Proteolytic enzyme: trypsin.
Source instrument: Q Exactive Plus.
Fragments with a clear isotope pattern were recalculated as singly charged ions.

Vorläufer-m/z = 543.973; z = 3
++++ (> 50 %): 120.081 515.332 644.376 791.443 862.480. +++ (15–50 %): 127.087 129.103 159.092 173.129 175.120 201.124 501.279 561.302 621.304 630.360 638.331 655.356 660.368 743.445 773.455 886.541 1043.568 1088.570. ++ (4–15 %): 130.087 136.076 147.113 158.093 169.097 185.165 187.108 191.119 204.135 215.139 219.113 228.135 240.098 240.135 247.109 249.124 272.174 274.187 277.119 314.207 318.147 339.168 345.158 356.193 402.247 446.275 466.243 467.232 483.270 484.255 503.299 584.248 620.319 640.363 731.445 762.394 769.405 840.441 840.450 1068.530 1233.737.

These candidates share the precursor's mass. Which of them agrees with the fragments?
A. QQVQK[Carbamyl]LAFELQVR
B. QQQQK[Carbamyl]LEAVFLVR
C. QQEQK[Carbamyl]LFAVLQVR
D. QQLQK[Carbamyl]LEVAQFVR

A, which is QQVQK[Carbamyl]LAFELQVR.

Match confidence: highly likely
Fragment annotation: imm(F) = 120.081 | y1-17 = 158.093 | y1 = 175.120 | AF-28 internal = 191.119 | AF internal = 219.113 | QV internal = 228.135 | b2-17 = 240.098 | FE-28 internal = 249.124 | y2 = 274.187 | FE internal = 277.119 | b3-17 = 339.168 | b3 = 356.193 | y3 = 402.247 | b4-18 = 466.243 | b4-17 = 467.232 | b4 = 484.255 | K[Carbamyl]LAF internal = 503.299 | y4 = 515.332 | b5-17 = 638.331 | y5 = 644.376 | b5 = 655.356 | y6 = 791.443 | y7 = 862.480